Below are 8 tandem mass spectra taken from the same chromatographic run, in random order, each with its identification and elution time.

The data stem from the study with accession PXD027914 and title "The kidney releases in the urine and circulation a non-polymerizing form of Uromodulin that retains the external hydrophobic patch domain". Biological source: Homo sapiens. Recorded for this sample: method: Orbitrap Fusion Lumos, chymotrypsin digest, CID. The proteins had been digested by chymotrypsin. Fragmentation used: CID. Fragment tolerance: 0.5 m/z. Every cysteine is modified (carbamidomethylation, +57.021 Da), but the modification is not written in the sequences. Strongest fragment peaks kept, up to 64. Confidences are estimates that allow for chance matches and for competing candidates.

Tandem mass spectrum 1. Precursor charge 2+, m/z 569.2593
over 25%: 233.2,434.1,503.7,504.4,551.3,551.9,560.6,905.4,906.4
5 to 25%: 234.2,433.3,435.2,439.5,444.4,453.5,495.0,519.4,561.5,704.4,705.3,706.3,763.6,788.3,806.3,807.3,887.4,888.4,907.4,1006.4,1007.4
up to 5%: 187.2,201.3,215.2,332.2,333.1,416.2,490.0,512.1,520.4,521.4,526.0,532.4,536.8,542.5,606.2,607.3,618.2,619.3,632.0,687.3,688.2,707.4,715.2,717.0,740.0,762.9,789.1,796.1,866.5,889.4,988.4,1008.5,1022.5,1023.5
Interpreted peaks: 233.2 [y2 +TL]; 332.2 [y3 +V]; 433.3 [y4 +T]; 704.4 [y7 +PSS]; 333.1 [b3 +CGD]; 434.1 [b4 +T]; 618.2 [b6 +PS]; 705.3 [b7 +S]; 806.3 [b8 +T]; 905.4 [b9 +V]; 1006.4 [b10 +T]; 215.2 [y2-H2O]; 687.3 [b7-H2O]; 788.3 [b8-H2O]; 887.4 [b9-H2O]; 988.4 [b10-H2O]; 560.6 [p-H2O^2]; 435.2 [b4 M+1]; 706.3 [b7 M+1]; 807.3 [b8 M+1]
Sequence: CGDTPSSTVTL (0.99)
Recorded at 47.8 min

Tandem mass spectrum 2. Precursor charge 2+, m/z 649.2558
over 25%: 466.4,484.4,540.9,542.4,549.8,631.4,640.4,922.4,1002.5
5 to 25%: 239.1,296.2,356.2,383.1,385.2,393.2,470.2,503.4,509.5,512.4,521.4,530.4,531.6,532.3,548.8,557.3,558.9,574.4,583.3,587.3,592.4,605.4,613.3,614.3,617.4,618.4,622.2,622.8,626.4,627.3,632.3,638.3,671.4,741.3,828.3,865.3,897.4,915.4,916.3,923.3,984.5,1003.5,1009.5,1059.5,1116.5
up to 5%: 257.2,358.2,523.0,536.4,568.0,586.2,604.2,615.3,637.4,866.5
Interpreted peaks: 239.1 [y2 +GY]; 296.2 [y3 +G]; 383.1 [y4 +S]; 470.2 [y5 +S]; 557.3 [y6 +S]; 614.3 [y7 +G]; 671.4 [y8 +G]; 865.3 [y10 +GH]; 922.4 [y11 +G]; 1009.5 [y12 +S]; 548.8 [y13^2 +S]; 592.4 [y14^2 +S]; 627.3 [b8]; 741.3 [b10 +GG]; 828.3 [b11 +S]; 915.4 [b12 +S]; 1002.5 [b13 +S]; 1059.5 [b14 +G]; 530.4 [b14^2]; 1116.5 [b15 +G]; 558.9 [b15^2]; 583.3 [y14-H2O^2]; 358.2 [b5-H2O]; 897.4 [b12-H2O]; 984.5 [b13-H2O]; 549.8 [b15-H2O^2]; 640.4 [p-H2O^2]; 615.3 [y7 M+1]; 866.5 [y10 M+1]; 916.3 [b12 M+1]; 923.3 [y11 M+1]; 1003.5 [b13 M+1]
Sequence: GGSSSGGHGGSSSGGY (0.99)
Recorded at 3.5 min

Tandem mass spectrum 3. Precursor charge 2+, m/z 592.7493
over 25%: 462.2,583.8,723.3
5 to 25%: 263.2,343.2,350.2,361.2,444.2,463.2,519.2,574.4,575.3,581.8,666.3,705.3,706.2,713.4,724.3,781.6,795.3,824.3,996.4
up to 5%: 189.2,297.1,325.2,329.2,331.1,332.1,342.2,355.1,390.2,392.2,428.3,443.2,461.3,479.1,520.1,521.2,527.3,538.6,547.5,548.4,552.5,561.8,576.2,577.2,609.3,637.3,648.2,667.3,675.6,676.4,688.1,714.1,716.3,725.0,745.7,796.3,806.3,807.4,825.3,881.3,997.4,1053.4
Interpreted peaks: 189.2 [y2 +GL]; 361.2 [y4 +GD]; 462.2 [y5 +T]; 609.3 [y6 +F]; 666.3 [y7 +G]; 795.3 [y8 +E]; 390.2 [b3 +TCQ]; 519.2 [b4 +E]; 576.2 [b5 +G]; 723.3 [b6 +F]; 824.3 [b7 +T]; 881.3 [b8 +G]; 996.4 [b9 +D]; 1053.4 [b10 +G]; 343.2 [y4-H2O]; 444.2 [y5-H2O]; 705.3 [b6-H2O]; 806.3 [b7-H2O]; 583.8 [p-H2O^2]; 463.2 [y5 M+1]; 520.1 [b4 M+1]; 577.2 [b5 M+1]; 667.3 [y7 M+1]; 724.3 [b6 M+1]; 807.4 [b7-H2O M+1]; 825.3 [b7 M+1]; 997.4 [b9 M+1]
Sequence: TCQEGFTGDGL (0.99)
Recorded at 54.7 min

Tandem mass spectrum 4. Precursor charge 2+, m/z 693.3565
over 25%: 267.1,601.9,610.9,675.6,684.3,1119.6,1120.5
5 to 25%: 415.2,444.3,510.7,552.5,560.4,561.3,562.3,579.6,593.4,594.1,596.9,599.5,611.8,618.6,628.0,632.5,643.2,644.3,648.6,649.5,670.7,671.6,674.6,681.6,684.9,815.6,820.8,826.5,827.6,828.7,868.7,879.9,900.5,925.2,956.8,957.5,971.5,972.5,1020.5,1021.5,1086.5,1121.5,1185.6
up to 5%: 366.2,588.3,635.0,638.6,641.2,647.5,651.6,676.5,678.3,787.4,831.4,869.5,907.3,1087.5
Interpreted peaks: 267.1 [y2 +TF]; 366.2 [y3 +V]; 971.5 [y9]; 1086.5 [y10 +D]; 1185.6 [y11 +V]; 593.4 [y11^2]; 415.2 [b4]; 907.3 [b9]; 1020.5 [b10 +L]; 1119.6 [b11 +V]; 560.4 [b11^2]; 610.9 [b12^2 +T]; 684.3 [p-H2O^2]; 972.5 [y9 M+1]; 1021.5 [b10 M+1]; 1087.5 [y10 M+1]; 1120.5 [b11 M+1]
Sequence: SLVDPNHSGLVTF (0.99)
Recorded at 91.1 min

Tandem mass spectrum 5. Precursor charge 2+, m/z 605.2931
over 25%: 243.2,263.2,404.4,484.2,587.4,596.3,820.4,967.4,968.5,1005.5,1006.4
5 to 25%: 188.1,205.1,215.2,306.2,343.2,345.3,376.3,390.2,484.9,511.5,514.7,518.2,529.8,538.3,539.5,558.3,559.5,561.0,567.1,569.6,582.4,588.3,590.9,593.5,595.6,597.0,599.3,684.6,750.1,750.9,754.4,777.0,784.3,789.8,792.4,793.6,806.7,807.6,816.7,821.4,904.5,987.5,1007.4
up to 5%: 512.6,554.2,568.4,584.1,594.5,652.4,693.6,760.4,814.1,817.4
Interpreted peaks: 205.1 [y1 +W]; 306.2 [y2 +T]; 820.4 [y7]; 967.4 [y8 +F]; 484.2 [y8^2]; 243.2 [b2 +LE]; 390.2 [b3 +F]; 817.4 [b7]; 904.5 [b8 +S]; 1005.5 [b9 +T]; 987.5 [b9-H2O]; 215.2 [a2]; 596.3 [p-H2O^2]; 821.4 [y7 M+1]; 968.5 [y8 M+1]; 1006.4 [b9 M+1]
Sequence: LEFPKDSSTW (0.99)
Recorded at 70.8 min

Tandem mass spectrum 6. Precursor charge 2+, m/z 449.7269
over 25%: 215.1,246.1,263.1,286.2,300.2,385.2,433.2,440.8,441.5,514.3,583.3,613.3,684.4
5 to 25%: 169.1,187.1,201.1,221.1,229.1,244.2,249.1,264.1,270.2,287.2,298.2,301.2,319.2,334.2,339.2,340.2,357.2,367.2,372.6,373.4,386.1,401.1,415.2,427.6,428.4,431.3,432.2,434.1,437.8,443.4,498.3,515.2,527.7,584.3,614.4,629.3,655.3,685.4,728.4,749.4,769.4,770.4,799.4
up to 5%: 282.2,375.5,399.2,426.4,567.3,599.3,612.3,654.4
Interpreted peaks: 401.1 [y3 +NHM]; 514.3 [y4 +I]; 613.3 [y5 +V]; 684.4 [y6 +A]; 799.4 [y7 +D]; 215.1 [b2 +VD]; 286.2 [b3 +A]; 385.2 [b4 +V]; 498.3 [b5 +I]; 612.3 [b6 +N]; 749.4 [b7 +H]; 367.2 [b4-H2O]; 187.1 [a2]; 357.2 [a4]; 440.8 [p-H2O^2]; 386.1 [b4 M+1]; 515.2 [y4 M+1]; 614.4 [y5 M+1]; 685.4 [y6 M+1]
Sequence: VDAVINHM (0.99)
Recorded at 32.4 min

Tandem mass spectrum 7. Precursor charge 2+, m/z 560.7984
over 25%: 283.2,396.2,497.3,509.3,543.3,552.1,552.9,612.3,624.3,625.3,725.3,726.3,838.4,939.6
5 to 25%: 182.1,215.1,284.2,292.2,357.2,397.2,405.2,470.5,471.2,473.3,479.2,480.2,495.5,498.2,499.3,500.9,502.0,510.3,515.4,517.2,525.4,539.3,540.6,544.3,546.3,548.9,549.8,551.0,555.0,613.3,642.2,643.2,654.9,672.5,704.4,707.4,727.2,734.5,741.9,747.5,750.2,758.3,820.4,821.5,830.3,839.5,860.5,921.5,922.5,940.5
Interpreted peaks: 182.1 [y1 +Y]; 396.2 [y3 +LT]; 509.3 [y4 +I]; 624.3 [y5 +D]; 820.4 [y7 +PV]; 497.3 [b5]; 612.3 [b6 +D]; 725.3 [b7 +I]; 838.4 [b8 +L]; 939.6 [b9 +T]; 479.2 [b5-H2O]; 480.2 [b5-NH3]; 707.4 [b7-H2O]; 921.5 [b9-H2O]; 922.5 [b9-NH3]; 283.2 [y2 or b3-H2O]; 552.1 [p-H2O^2]; 397.2 [y3 M+1]; 498.2 [b5 M+1]; 613.3 [b6 M+1]; 726.3 [b7 M+1]; 940.5 [b9 M+1]
Sequence: VSNPVDILTY (0.99)
Recorded at 108.8 min

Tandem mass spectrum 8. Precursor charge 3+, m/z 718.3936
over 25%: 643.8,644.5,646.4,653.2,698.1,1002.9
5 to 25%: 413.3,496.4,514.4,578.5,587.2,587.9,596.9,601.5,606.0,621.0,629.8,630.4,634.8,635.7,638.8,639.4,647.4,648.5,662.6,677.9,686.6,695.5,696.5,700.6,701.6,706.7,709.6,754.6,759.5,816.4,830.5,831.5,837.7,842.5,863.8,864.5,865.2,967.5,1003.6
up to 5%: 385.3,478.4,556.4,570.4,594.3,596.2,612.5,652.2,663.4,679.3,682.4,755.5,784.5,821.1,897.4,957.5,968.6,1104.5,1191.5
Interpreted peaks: 646.4 [y6]; 759.5 [y7 +I]; 830.5 [y8 +A]; 556.4 [y11^2 +PAI]; 677.9 [y13^2 +KD]; 863.8 [y17^2]; 514.4 [b6]; 606.0 [b13^2]; 662.6 [b14^2 +I]; 698.1 [b15^2 +A]; 754.6 [b16^2 +I]; 1002.9 [b21^2]; 496.4 [b6-H2O]; 653.2 [b14-H2O^2]; 647.4 [y6 M+1]; 831.5 [y8 M+1]
Sequence: AGANISGDLKDPAIAIPKGTLM (0.99)
Recorded at 102.3 min